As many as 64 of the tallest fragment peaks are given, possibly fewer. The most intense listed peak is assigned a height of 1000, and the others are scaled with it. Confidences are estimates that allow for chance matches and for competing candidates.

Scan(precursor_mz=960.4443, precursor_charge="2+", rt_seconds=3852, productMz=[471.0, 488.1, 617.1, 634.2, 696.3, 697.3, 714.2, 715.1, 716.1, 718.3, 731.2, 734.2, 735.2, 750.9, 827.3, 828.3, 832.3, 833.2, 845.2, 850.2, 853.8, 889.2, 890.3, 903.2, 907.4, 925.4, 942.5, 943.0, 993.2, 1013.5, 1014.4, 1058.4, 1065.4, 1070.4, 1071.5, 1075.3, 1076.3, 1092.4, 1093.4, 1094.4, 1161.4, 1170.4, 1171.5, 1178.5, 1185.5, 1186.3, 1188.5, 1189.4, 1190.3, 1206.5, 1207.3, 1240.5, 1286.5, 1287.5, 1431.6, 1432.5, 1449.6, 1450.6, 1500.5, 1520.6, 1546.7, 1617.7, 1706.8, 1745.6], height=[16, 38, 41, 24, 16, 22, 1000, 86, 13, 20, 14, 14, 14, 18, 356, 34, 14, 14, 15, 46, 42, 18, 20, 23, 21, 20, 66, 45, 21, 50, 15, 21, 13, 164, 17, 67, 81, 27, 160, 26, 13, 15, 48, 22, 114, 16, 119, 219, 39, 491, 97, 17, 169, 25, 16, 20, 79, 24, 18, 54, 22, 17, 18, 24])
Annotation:
- y4, 488.1
- b6, 634.2
- y6-NH3, 697.3
- y6, 714.2
- y6 13C, 715.1
- b7-NH3, 718.3
- b7, 735.2
- y7, 827.3
- y7 13C, 828.3
- b8, 850.2
- y15^2, 853.8
- b9-NH3, 890.3
- b9, 907.4
- y8, 1013.5
- y8 13C, 1014.4
- y9, 1070.4
- y9 13C, 1071.5
- b10-H2O, 1075.3
- b10-NH3, 1076.3
- b10, 1093.4
- b10 13C, 1094.4
- a11, 1178.5
- y10, 1185.5
- b11-H2O, 1188.5
- b11-NH3, 1189.4
- b11-NH3 13C, 1190.3
- b11, 1206.5
- b11 13C, 1207.3
- y11, 1286.5
- y11 13C, 1287.5
- y12-H2O, 1431.6
- y12, 1449.6
- y12 13C, 1450.6
- y13, 1520.6
- b14, 1546.7
- b16, 1745.6
Match: NVGEAYTDGWLPENAQR, probability 0.99
Elemental formula: C83H122N24O29; Calculated monoisotopic mass: 1918.8810 Da; Intensity explained: 86%; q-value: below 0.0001; Observed mass: 1918.874 Da; Stretches of unproven order: N1-V2, G3-E4, P12-E13, A15-Q16

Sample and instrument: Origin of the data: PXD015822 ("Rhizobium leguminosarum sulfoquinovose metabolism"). The sample under study is from Rhizobium cf. leguminosarum. Conditions of this sample: material: whole cell lysate; treatment: sulfoquinovose. The peptides come from proteins digested with trypsin. Spectra were recorded on LTQ Orbitrap Elite using CID fragmentation. Fragments were measured at unit resolution, so match them within 0.5 m/z.